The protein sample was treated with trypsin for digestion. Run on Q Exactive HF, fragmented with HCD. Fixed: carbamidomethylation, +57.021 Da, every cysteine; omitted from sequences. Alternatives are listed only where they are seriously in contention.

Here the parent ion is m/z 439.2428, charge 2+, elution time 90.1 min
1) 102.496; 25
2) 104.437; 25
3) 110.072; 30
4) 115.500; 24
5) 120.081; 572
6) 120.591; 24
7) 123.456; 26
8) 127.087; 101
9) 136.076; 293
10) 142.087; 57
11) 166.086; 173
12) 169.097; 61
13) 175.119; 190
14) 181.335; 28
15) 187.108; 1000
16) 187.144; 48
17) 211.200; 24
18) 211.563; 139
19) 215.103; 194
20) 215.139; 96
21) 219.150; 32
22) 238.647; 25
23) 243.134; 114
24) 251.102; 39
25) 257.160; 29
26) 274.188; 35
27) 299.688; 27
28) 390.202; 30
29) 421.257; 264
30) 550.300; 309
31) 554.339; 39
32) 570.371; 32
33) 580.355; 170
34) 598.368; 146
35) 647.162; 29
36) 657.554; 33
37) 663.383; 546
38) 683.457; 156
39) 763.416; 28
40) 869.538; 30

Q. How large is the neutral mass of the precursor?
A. Result 876.471 Da; calc: (m/z − 1.00728) × 2.

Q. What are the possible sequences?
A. DVLEFVR 99%

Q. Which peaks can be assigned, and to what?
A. 120.081: imm(F) | 175.119: y1 | 187.108: a2 | 215.103: b2 | 215.139: internal-LE-CO | 243.134: internal-LE | 257.160: y2-NH3 | 274.188: y2 | 390.202: internal-LEF | 421.257: y3 | 550.300: y4 | 663.383: y5